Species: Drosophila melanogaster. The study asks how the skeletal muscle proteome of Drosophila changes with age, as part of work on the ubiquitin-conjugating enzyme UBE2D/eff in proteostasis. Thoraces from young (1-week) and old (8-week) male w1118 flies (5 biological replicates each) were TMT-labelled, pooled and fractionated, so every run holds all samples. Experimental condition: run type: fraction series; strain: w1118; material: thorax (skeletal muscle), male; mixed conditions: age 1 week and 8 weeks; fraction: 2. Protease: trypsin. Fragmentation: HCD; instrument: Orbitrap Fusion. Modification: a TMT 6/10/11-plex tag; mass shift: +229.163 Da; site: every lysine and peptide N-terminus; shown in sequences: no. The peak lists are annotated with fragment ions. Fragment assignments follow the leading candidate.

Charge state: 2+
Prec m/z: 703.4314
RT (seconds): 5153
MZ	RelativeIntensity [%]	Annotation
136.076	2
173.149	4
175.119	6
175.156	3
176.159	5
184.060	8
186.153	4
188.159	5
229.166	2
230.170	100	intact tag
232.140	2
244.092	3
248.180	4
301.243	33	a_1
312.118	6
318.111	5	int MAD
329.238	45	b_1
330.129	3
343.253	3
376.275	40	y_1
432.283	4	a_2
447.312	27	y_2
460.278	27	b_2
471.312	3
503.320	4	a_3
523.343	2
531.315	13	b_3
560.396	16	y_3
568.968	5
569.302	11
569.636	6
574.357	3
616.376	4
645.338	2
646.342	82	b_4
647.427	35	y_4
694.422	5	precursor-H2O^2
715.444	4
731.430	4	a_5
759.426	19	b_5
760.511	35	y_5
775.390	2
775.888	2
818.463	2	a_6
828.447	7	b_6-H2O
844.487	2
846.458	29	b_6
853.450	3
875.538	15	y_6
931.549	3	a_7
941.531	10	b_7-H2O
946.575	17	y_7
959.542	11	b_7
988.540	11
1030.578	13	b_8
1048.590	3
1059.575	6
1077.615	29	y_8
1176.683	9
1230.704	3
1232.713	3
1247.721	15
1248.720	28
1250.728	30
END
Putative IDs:
1. VMADISLAK (90%)
Mods: only the fixed ones
Monoisotopic mass: 1404.8416 Da
Precursor error: +4.7 ppm
Intensity explained: 74%
Bond coverage: 8 of 8
Source protein: Ca2+-channel-protein-beta-subunit, isoform L (Ca-beta, M9PD84)
Protein's organism: Drosophila melanogaster
Precursor neutral mass: 1404.848 Da
Order not shown by the fragments: none